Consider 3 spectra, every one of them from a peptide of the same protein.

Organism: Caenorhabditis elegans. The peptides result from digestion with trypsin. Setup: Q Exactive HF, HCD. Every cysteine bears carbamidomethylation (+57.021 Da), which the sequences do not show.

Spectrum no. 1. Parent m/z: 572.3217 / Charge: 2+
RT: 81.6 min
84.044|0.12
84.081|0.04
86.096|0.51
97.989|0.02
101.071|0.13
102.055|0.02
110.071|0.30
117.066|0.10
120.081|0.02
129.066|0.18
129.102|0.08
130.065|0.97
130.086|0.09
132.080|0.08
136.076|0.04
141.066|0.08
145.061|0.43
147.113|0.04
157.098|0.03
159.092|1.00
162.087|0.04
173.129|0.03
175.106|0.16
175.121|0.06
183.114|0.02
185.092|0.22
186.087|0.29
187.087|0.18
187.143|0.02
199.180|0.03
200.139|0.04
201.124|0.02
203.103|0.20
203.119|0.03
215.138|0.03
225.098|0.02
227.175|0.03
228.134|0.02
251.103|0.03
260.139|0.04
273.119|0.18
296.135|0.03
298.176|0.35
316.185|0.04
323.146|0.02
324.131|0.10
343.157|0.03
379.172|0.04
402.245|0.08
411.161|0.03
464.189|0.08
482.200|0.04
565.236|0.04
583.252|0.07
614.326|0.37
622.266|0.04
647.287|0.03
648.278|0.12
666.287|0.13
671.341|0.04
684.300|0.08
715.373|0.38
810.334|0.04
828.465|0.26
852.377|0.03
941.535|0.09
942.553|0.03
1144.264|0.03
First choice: TTLLTPDQVR
P(correct): 99%
Fragment matches:
175.121  y1+
402.245  y3+
614.326  y5+
715.373  y6+
828.465  y7+
941.535  y8+
203.103  b2+
316.185  b3+
185.092  b2-H2O+
298.176  b3-H2O+
175.106  a2+
84.044  imm. Q-NH3
86.096  imm. L/I
101.071  imm. Q

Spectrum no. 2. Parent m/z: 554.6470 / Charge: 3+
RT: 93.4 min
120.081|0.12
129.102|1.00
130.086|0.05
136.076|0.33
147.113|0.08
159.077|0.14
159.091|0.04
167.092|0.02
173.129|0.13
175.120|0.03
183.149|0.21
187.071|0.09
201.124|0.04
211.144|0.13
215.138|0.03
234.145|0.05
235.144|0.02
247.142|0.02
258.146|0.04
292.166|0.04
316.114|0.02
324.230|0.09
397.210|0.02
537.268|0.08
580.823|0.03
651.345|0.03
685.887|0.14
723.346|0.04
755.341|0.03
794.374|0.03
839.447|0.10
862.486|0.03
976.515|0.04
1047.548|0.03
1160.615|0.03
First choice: YKPILAHSIELYSK
P(correct): 99%
Fragment matches:
147.113  y1+
234.145  y2+
397.210  y3+
839.447  y7+
976.515  y8+
1047.548  y9+
580.823  y10++
685.887  y12++
292.166  b2+
129.102  y1-H2O+
130.086  y1-NH3+
324.230  internal PIL
136.076  imm. Y

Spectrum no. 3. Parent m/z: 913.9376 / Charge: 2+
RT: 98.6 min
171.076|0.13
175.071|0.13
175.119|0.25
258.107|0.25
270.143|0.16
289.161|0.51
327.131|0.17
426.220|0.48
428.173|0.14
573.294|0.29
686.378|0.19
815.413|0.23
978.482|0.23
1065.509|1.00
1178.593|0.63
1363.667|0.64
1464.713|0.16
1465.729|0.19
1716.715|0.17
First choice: SSTSTGQLSYELFHNR
P(correct): 99%
Fragment matches:
175.119  y1+
289.161  y2+
426.220  y3+
573.294  y4+
686.378  y5+
815.413  y6+
978.482  y7+
1065.509  y8+
1178.593  y9+
1363.667  y11+
1464.713  y12+
175.071  b2+
258.107  b3-H2O+
1465.729  y12+ 13C

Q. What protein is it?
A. Dimethylglycine dehydrogenase, mitochondrial (CELE_Y37E3.17, A0A486WWC6).

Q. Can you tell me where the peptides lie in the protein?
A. YKPILAHSIELYSK (93-106), TTLLTPDQVR (152-161), SSTSTGQLSYELFHNR (651-666).

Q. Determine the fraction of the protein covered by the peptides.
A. 40 of 840 residues covered (5%).